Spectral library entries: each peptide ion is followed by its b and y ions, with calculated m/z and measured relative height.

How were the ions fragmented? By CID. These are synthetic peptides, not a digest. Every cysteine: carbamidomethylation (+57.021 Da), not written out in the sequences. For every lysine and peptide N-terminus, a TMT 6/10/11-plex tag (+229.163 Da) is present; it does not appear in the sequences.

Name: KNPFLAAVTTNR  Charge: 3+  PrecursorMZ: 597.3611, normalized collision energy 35
> Peak: 175.119 / 5 <y1>
> Peak: 289.162 / 2 <y2>
> Peak: 294.218 / 9 <b1²⁺>
> Peak: 351.239 / 23 <b2²⁺>
> Peak: 390.210 / 3 <y3>
> Peak: 399.766 / 16 <b3²⁺>
> Peak: 423.246 / 2 <y8²⁺>
> Peak: 473.300 / 61 <b4²⁺>
> Peak: 491.257 / 16 <y4>
> Peak: 496.780 / 3 <y9²⁺>
> Peak: 529.842 / 100 <b5²⁺>
> Peak: 545.306 / 5 <y10²⁺>
> Peak: 565.360 / 57 <b6²⁺>
> Peak: 587.428 / 12 <b1>
> Peak: 590.326 / 13 <y5>
> Peak: 600.879 / 30 <b7²⁺>
> Peak: 602.328 / 4 <y11²⁺>
> Peak: 650.413 / 37 <b8²⁺>
> Peak: 661.363 / 32 <y6>
> Peak: 700.937 / 9 <b9²⁺>
> Peak: 701.471 / 18 <b2>
> Peak: 732.400 / 53 <y7>
> Peak: 751.461 / 5 <b10²⁺>
> Peak: 798.524 / 1 <b3>
> Peak: 808.482 / 22 <b11²⁺>
> Peak: 845.484 / 33 <y8>
> Peak: 945.592 / 2 <b4>
> Peak: 992.552 / 3 <y9>
> Peak: 1058.676 / 1 <b5>
> Peak: 1089.605 / 13 <y10>
> Peak: 1129.713 / 1 <b6>
> Peak: 1203.648 / 5 <y11>

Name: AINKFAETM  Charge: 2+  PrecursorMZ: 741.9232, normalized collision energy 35
> Peak: 301.207 / 10 <b1>
> Peak: 414.291 / 8 <b2>
> Peak: 443.300 / 13 <b4²⁺>
> Peak: 516.834 / 26 <b5²⁺>
> Peak: 528.334 / 4 <b3>
> Peak: 552.352 / 29 <b6²⁺>
> Peak: 616.874 / 100 <b7²⁺>
> Peak: 667.398 / 66 <b8²⁺>
> Peak: 885.592 / 3 <b4>
> Peak: 955.512 / 6 <y6>
> Peak: 1032.661 / 2 <b5>
> Peak: 1069.555 / 15 <y7>
> Peak: 1103.698 / 3 <b6>
> Peak: 1182.639 / 10 <y8>
> Peak: 1232.740 / 2 <b7>

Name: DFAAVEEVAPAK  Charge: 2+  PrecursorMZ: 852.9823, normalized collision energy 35
> Peak: 345.197 / 17 <b1>
> Peak: 376.276 / 32 <y1>
> Peak: 447.313 / 5 <y2>
> Peak: 486.782 / 1 <y7²⁺>
> Peak: 492.266 / 17 <b2>
> Peak: 536.316 / 2 <y8²⁺>
> Peak: 544.366 / 100 <y3>
> Peak: 563.303 / 30 <b3>
> Peak: 571.835 / 1 <y9²⁺>
> Peak: 607.353 / 3 <y10²⁺>
> Peak: 615.403 / 65 <y4>
> Peak: 634.340 / 48 <b4>
> Peak: 680.887 / 2 <y11²⁺>
> Peak: 714.471 / 27 <y5>
> Peak: 733.408 / 50 <b5>
> Peak: 843.514 / 73 <y6>
> Peak: 862.451 / 21 <b6>
> Peak: 972.556 / 48 <y7>
> Peak: 991.493 / 47 <b7>
> Peak: 1071.625 / 24 <y8>
> Peak: 1090.562 / 67 <b8>
> Peak: 1142.662 / 23 <y9>
> Peak: 1161.599 / 93 <b9>
> Peak: 1213.699 / 11 <y10>
> Peak: 1258.652 / 2 <b10>
> Peak: 1329.689 / 8 <b11>
> Peak: 1360.767 / 10 <y11>

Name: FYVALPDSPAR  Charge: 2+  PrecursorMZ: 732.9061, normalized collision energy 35
> Peak: 343.209 / 2 <y3>
> Peak: 377.239 / 12 <b1>
> Peak: 378.206 / 3 <y7²⁺>
> Peak: 430.241 / 100 <y4>
> Peak: 540.302 / 17 <b2>
> Peak: 545.268 / 1 <y5>
> Peak: 639.370 / 19 <b3>
> Peak: 642.321 / 17 <y6>
> Peak: 710.407 / 27 <b4>
> Peak: 755.405 / 6 <y7>
> Peak: 823.492 / 45 <b5>
> Peak: 826.442 / 15 <y8>
> Peak: 925.510 / 9 <y9>
> Peak: 1035.571 / 61 <b7>
> Peak: 1088.573 / 13 <y10>
> Peak: 1122.603 / 3 <b8>
> Peak: 1290.693 / 1 <b10>

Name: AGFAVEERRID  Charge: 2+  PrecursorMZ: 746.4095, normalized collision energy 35
> Peak: 301.207 / 4 <b1>
> Peak: 358.229 / 4 <b2>
> Peak: 403.230 / 6 <y3>
> Peak: 505.297 / 7 <b3>
> Peak: 545.298 / 10 <b8²⁺>
> Peak: 559.331 / 20 <y4>
> Peak: 567.799 / 2 <y9²⁺>
> Peak: 576.334 / 12 <b4>
> Peak: 596.309 / 5 <y10²⁺>
> Peak: 623.349 / 74 <b9²⁺>
> Peak: 675.403 / 14 <b5>
> Peak: 679.891 / 100 <b10²⁺>
> Peak: 804.445 / 46 <b6>
> Peak: 817.416 / 4 <y6>
> Peak: 916.485 / 2 <y7>
> Peak: 933.488 / 52 <b7>
> Peak: 987.522 / 3 <y8>
> Peak: 1089.589 / 10 <b8>
> Peak: 1191.612 / 1 <y10>
> Peak: 1245.690 / 1 <b9>

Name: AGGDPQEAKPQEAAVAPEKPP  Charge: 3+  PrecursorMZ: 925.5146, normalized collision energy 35
> Peak: 301.207 / 1 <b1>
> Peak: 415.250 / 3 <b3>
> Peak: 530.277 / 73 <b4>
> Peak: 570.381 / 4 <y3>
> Peak: 656.867 / 31 <b9²⁺>
> Peak: 699.424 / 3 <y4>
> Peak: 731.909 / 3 <y12²⁺>
> Peak: 755.389 / 6 <b6>
> Peak: 769.422 / 4 <b11²⁺>
> Peak: 796.477 / 45 <y5>
> Peak: 833.944 / 22 <b12²⁺>
> Peak: 867.514 / 40 <y6>
> Peak: 869.462 / 28 <b13²⁺>
> Peak: 884.431 / 9 <b7>
> Peak: 904.981 / 22 <b14²⁺>
> Peak: 910.538 / 7 <y13²⁺>
> Peak: 946.056 / 6 <y14²⁺>
> Peak: 954.515 / 52 <b15²⁺>
> Peak: 955.468 / 9 <b8>
> Peak: 966.582 / 7 <y7>
> Peak: 990.034 / 66 <b16²⁺>
> Peak: 1010.578 / 1 <y15²⁺>
> Peak: 1037.619 / 9 <y8>
> Peak: 1038.560 / 1 <b17²⁺>
> Peak: 1074.607 / 3 <y16²⁺>
> Peak: 1103.081 / 13 <b18²⁺>
> Peak: 1108.656 / 6 <y9>
> Peak: 1123.133 / 100 <y17²⁺>
> Peak: 1237.699 / 7 <y10>
> Peak: 1281.710 / 10 <b19²⁺>
> Peak: 1312.726 / 10 <b9>
> Peak: 1462.810 / 13 <y12>

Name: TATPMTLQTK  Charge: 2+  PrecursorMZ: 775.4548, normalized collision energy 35
> Peak: 331.218 / 16 <b1>
> Peak: 376.276 / 32 <y1>
> Peak: 402.255 / 22 <b2>
> Peak: 475.781 / 12 <y6²⁺>
> Peak: 477.323 / 19 <y2>
> Peak: 503.303 / 52 <b3>
> Peak: 524.307 / 6 <y7²⁺>
> Peak: 574.831 / 6 <y8²⁺>
> Peak: 600.355 / 4 <b4>
> Peak: 605.382 / 14 <y3>
> Peak: 610.350 / 3 <y9²⁺>
> Peak: 718.466 / 13 <y4>
> Peak: 731.396 / 36 <b5>
> Peak: 819.514 / 13 <y5>
> Peak: 832.444 / 20 <b6>
> Peak: 945.528 / 12 <b7>
> Peak: 950.554 / 20 <y6>
> Peak: 1047.607 / 100 <y7>
> Peak: 1073.586 / 13 <b8>
> Peak: 1148.655 / 17 <y8>
> Peak: 1174.634 / 9 <b9>
> Peak: 1219.692 / 13 <y9>

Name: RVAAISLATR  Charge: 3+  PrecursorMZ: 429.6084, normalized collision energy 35
> Peak: 175.119 / 32 <y1>
> Peak: 193.639 / 8 <b1²⁺>
> Peak: 230.648 / 2 <y4²⁺>
> Peak: 243.174 / 5 <b2²⁺>
> Peak: 274.164 / 1 <y5²⁺>
> Peak: 276.167 / 7 <y2>
> Peak: 278.692 / 8 <b3²⁺>
> Peak: 314.211 / 31 <b4²⁺>
> Peak: 330.706 / 3 <y6²⁺>
> Peak: 347.204 / 39 <y3>
> Peak: 366.224 / 1 <y7²⁺>
> Peak: 370.753 / 20 <b5²⁺>
> Peak: 386.271 / 10 <b1>
> Peak: 401.743 / 13 <y8²⁺>
> Peak: 414.269 / 39 <b6²⁺>
> Peak: 451.277 / 3 <y9²⁺>
> Peak: 460.288 / 32 <y4>
> Peak: 470.811 / 53 <b7²⁺>
> Peak: 485.340 / 3 <b2>
> Peak: 506.329 / 80 <b8²⁺>
> Peak: 547.320 / 100 <y5>
> Peak: 556.377 / 43 <b3>
> Peak: 627.414 / 11 <b4>
> Peak: 660.404 / 17 <y6>
> Peak: 731.441 / 5 <y7>
> Peak: 740.498 / 5 <b5>
> Peak: 802.478 / 6 <y8>
> Peak: 827.530 / 5 <b6>
> Peak: 901.547 / 2 <y9>
> Peak: 940.614 / 2 <b7>
> Peak: 1011.651 / 1 <b8>